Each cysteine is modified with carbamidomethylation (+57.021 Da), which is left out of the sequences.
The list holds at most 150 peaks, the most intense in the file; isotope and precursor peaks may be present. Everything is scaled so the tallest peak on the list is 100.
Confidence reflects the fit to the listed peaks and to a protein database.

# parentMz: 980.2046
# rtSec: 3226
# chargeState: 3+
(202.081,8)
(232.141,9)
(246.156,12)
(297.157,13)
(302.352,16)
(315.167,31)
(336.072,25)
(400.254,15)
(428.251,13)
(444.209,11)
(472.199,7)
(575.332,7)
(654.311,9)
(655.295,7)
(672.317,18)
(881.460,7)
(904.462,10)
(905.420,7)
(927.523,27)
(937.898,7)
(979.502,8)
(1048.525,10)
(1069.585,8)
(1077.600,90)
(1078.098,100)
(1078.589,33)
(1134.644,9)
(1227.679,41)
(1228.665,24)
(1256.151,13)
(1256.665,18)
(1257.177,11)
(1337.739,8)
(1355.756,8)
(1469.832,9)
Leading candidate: ISNIEDLPPLYTLNKPLLSGISNAEAR
Conf.: fairly high, 90%
PTMs: none
Molecular formula: C131H216N34O42
Monoisotopic mass: 2937.5811 Da
Explained intensity: 62%
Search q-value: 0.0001
Protein: Double-stranded RNA-specific editase 1 (ADARB1, P78563)
Protein positions: 604-630
Protein's organism: Homo sapiens
Labelled peaks: 246.156 [y2], 904.462 [y9], 1227.679 [y12], 1355.756 [y13], 1469.832 [y14], 1077.600 [y20²⁺], 315.167 [b3], 428.251 [b4], 672.317 [b6], 444.209 [y9-NH3²⁺], 1337.739 [y13-H2O], 297.157 [b3-H2O], 654.311 [b6-H2O], 655.295 [b6-NH3], 400.254 [a4], 202.081 [SN internal], 1078.098 [y20²⁺ M+1]

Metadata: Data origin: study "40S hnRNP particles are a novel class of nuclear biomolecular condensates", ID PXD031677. Sample: Homo sapiens. The protease used was trypsin.